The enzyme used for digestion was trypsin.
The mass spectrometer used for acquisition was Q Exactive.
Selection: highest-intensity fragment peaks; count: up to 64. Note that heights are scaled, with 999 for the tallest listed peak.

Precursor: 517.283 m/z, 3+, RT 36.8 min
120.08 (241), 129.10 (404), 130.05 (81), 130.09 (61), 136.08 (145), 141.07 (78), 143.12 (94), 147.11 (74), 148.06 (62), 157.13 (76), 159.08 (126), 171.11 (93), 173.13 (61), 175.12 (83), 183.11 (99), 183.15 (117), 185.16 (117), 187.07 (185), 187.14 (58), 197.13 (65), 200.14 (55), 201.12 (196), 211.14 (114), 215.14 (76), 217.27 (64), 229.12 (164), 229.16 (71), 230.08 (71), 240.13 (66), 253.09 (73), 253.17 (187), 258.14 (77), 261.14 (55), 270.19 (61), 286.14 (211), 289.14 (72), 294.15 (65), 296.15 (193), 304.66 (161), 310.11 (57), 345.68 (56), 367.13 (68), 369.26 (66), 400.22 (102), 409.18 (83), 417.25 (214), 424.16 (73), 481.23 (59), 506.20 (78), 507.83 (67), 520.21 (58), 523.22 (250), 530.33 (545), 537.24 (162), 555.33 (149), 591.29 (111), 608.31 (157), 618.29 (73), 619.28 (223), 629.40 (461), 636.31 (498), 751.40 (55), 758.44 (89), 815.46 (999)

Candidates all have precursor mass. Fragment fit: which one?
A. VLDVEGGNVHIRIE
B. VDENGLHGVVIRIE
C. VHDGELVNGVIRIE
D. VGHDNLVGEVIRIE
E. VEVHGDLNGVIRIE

D = VGHDNLVGEVIRIE. Match counts for b and y ions: 4 for A, 5 for B, 6 for C, 11 for D and 6 for E.

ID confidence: 99%
Peak identities: 129.10 [a2] | 130.05 [y1-H2O] | 148.06 [y1] | 159.08 [internal GE-CO] | 187.07 [internal GE] | 201.12 [internal EV-CO] | 229.12 [internal EV] | 230.08 [internal DN] | 253.09 [internal HD] | 261.14 [y2] | 270.19 [internal IR] | 286.14 [internal VGE] | 294.15 [b3] | 367.13 [internal HDN] | 369.26 [internal VIR] | 400.22 [y3-NH3] | 409.18 [b4] | 417.25 [y3] | 424.16 [internal GHDN] | 506.20 [b5-NH3] | 523.22 [b5] | 530.33 [y4] | 608.31 [a6] | 618.29 [b6-H2O] | 619.28 [b6-NH3] | 629.40 [y5] | 636.31 [b6] | 758.44 [y6] | 815.46 [y7]